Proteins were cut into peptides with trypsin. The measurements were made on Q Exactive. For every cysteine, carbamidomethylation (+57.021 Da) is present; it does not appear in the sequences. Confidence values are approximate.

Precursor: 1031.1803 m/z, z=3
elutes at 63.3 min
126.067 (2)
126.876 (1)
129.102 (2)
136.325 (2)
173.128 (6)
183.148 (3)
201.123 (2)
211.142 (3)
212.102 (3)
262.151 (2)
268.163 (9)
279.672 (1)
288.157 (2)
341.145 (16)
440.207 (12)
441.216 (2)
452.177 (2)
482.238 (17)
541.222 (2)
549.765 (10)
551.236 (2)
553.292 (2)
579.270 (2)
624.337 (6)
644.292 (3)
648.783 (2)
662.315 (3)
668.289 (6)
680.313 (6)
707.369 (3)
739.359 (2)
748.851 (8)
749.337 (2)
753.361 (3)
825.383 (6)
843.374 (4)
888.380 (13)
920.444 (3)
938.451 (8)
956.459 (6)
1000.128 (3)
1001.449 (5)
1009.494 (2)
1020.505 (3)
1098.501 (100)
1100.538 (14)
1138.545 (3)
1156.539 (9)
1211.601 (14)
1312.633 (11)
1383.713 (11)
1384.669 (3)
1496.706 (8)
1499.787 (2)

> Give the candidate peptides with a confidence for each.
TVSYGATYIAEPNEVIATLPIGYADGYSR
Confidence in the match: high, 99%

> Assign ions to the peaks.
{"y2": 262.151, "y4": 482.238, "y6": 668.289, "y8": 888.380, "y9": 1001.449, "y10": 1098.501, "y10++": 549.765, "y11": 1211.601, "y12": 1312.633, "y13": 1383.713, "b2": 201.123, "b3": 288.157, "b6": 579.270, "b7": 680.313, "b8": 843.374, "b9": 956.459, "b11": 1156.539, "b14": 1496.706, "b7-H2O": 662.315, "b8-H2O": 825.383, "b9-H2O": 938.451, "b10-H2O": 1009.494, "b11-H2O": 1138.545, "a2": 173.128, "internal LP-CO": 183.148, "internal LP": 211.142, "internal PN": 212.102, "internal PIG": 268.163, "internal EPN": 341.145, "internal PNEV": 440.207, "internal PNEVI": 553.292}

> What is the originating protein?
Alanine racemase 2 (alr2, P94494), residues 269 to 297.

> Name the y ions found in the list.
y2, y4, y6, y8, y9, y10, y11, y12 and y13.